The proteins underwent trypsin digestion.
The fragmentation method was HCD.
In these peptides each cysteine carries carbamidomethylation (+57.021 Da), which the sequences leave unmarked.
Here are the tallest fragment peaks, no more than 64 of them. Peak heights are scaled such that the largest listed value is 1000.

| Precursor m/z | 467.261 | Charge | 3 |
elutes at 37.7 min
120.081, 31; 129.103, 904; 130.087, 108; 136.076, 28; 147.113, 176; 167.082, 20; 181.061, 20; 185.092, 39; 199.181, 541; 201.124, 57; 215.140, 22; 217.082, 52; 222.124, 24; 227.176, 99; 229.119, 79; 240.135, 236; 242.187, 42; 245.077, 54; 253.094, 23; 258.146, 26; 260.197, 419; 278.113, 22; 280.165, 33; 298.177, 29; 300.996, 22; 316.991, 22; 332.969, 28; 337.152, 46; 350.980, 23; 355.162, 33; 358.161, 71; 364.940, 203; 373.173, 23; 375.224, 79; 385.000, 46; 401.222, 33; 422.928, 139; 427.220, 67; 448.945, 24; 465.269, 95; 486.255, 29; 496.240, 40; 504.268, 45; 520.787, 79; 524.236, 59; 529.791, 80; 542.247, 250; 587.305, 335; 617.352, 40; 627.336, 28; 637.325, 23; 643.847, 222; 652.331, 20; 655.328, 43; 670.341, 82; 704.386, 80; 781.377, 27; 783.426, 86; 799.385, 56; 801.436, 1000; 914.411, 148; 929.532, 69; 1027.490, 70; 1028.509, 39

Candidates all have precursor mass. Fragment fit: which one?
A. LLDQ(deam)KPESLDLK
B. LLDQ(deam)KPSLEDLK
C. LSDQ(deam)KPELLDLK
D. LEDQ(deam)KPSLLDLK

Answer: B, LLDQ(deam)KPSLEDLK.

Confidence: almost certain, 99%
Matched peaks: 129.103 = y1-H2O | 130.087 = y1-NH3 | 147.113 = y1 | 167.082 = internal PS-H2O | 185.092 = internal PS | 199.181 = a2 | 201.124 = internal SL | 217.082 = internal DQ(deam)-CO | 227.176 = b2 | 229.119 = internal LD | 242.187 = y2-H2O | 245.077 = internal DQ(deam) | 258.146 = internal Q(deam)K | 260.197 = y2 | 280.165 = internal PSL-H2O | 298.177 = internal PSL | 358.161 = internal LDQ(deam) | 373.173 = internal DQ(deam)K | 375.224 = y3 | 401.222 = y7(2+) | 427.220 = internal PSLE | 465.269 = y8(2+) | 486.255 = y4-H2O | 504.268 = y4 | 520.787 = y9-H2O(2+) | 529.791 = y9(2+) | 542.247 = internal PSLED | 587.305 = y10(2+) | 617.352 = y5 | 627.336 = b11(2+) | 643.847 = y11(2+) | 655.328 = internal PSLEDL | 704.386 = y6 | 783.426 = b7 | 801.436 = y7 | 929.532 = y8